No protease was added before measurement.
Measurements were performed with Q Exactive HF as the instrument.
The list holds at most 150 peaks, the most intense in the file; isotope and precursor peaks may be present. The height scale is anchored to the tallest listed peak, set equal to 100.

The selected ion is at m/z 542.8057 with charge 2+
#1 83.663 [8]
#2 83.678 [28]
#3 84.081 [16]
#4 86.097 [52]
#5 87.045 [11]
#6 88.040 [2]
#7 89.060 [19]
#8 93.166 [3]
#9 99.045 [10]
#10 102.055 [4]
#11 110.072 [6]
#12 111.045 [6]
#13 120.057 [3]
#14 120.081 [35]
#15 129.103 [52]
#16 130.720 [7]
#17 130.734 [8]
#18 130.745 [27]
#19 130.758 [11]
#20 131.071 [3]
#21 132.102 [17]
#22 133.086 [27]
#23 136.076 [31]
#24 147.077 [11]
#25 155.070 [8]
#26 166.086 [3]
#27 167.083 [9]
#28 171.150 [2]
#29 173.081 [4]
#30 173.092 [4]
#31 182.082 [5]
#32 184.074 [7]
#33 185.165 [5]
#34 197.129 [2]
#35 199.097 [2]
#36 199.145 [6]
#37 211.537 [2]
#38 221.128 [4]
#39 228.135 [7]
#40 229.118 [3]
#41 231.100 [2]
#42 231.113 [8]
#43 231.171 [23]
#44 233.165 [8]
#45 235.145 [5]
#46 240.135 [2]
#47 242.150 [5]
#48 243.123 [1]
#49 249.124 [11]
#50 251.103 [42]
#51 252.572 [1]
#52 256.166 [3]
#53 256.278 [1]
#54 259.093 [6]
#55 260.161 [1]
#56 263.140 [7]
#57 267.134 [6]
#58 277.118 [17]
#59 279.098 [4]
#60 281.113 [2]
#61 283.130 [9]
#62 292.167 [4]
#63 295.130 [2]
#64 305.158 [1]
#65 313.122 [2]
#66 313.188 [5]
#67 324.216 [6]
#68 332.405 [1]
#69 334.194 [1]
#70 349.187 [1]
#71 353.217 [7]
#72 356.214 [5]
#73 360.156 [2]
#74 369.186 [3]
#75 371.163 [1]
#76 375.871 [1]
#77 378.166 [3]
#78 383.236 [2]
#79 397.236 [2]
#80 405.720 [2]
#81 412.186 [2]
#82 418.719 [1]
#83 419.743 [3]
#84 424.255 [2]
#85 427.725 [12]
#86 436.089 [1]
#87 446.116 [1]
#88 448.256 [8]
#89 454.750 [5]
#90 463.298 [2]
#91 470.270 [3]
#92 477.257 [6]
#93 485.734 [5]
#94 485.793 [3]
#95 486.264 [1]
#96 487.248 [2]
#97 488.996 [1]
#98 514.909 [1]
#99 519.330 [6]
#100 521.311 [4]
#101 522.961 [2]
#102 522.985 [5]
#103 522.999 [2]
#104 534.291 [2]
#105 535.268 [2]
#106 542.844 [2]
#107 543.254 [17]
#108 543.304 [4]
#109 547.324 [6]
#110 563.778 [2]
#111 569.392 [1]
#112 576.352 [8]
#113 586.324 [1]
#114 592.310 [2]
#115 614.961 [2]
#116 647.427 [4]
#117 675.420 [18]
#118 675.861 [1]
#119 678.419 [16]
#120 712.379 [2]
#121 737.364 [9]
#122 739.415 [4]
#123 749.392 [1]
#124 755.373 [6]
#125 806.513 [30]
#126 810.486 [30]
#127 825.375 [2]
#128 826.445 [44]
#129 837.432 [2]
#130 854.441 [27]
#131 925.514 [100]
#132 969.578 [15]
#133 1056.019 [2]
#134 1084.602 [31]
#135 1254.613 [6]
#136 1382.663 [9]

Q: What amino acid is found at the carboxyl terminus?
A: Leucine or isoleucine, symbol L/I.

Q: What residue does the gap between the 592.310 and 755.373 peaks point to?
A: The peaks are 163.063 apart, matching tyrosine (Y) with residue mass 163.063.

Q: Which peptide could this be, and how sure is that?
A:
  DYKGKYVVL (prob. 99%)

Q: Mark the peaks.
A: [(132.10, "y(1)"), (231.17, "y(2)"), (678.42, "y(6)"), (806.51, "y(7)"), (969.58, "y(8)"), (279.10, "b(2)"), (592.31, "b(5)"), (755.37, "b(6)"), (854.44, "b(7)"), (427.73, "b(7)++"), (477.26, "b(8)++"), (737.36, "b(6)-H2O"), (369.19, "b(6)-H2O++"), (418.72, "b(7)-H2O++"), (88.04, "a(1)"), (251.10, "a(2)"), (826.45, "a(7)"), (534.29, "p-NH3++"), (1084.60, "p"), (349.19, "int. YKG"), (448.26, "int. GKYV"), (84.08, "immonium K-NH3"), (86.10, "immonium L/I"), (136.08, "immonium Y")]

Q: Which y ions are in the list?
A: y1, y2, y6, y7 and y8.

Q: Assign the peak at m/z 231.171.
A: m/z 231.171 is identified as y(2), representing the last 2 residues (VL), charge 1+.